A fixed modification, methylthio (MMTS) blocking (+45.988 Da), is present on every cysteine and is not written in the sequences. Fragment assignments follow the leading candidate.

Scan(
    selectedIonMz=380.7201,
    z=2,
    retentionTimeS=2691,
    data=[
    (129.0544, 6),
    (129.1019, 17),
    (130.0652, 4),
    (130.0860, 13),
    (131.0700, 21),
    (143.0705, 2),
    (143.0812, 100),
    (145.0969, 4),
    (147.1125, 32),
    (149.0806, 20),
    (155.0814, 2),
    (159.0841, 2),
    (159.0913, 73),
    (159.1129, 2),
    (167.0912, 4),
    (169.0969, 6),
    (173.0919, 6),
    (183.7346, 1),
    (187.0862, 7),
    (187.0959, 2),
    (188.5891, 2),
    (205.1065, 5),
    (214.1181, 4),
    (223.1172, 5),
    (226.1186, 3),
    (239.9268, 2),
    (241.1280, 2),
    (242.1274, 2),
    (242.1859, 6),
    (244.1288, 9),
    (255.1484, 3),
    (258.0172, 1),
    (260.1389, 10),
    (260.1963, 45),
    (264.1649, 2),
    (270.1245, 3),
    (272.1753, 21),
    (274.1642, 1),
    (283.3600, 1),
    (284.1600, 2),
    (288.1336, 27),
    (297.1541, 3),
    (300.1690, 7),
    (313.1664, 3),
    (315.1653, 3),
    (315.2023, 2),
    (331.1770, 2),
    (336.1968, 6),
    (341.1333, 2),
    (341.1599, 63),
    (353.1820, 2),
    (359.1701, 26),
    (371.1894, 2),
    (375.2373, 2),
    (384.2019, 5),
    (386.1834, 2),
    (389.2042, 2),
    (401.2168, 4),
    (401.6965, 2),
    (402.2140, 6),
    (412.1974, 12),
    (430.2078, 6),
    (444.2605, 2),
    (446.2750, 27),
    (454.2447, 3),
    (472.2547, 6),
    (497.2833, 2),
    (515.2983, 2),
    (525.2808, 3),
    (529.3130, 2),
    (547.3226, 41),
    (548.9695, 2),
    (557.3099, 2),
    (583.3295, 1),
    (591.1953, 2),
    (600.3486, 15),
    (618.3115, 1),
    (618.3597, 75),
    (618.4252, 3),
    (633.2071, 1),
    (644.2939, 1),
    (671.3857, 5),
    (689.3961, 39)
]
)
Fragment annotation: y1 +K = 147.11; y2 +I = 260.20; y3 +W = 446.28; y4 +T = 547.32; y4++ = 274.16; y5 +A = 618.36; y6 +A = 689.40; b2 +AA = 143.08; b3 +A = 214.12; b4 +T = 315.17; y1-H2O = 129.10; y1-NH3 = 130.09; y2-H2O = 242.19; y4-H2O = 529.31; y5-H2O = 600.35; y6-H2O = 671.39; y6-H2O++ = 336.20; b4-H2O = 297.15; internal AT-CO = 145.10; internal AT-H2O = 155.08; internal AT = 173.09; internal AAT-H2O = 226.12; internal AAT = 244.13; internal TW-CO = 260.14; internal TW-H2O = 270.12; internal WI-CO = 272.18; internal TW = 288.13; internal WI = 300.17; internal ATW-H2O = 341.16; internal ATW = 359.17; internal TWI = 401.22; internal AATW = 430.21; internal ATWI = 472.25; immonium W = 159.09
Candidates, best first:
1. AAATWIK - 0.99
Mods: none; Explained intensity: 80%; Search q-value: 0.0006; Protein's organism: Marchantia polymorpha; Neutral mass: 759.426 Da; Order taken from the database: none

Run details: The sample analysed here came from Marchantia polymorpha. The protease here was trypsin. Spectra from Orbitrap Exploris 480, fragmentation method HCD.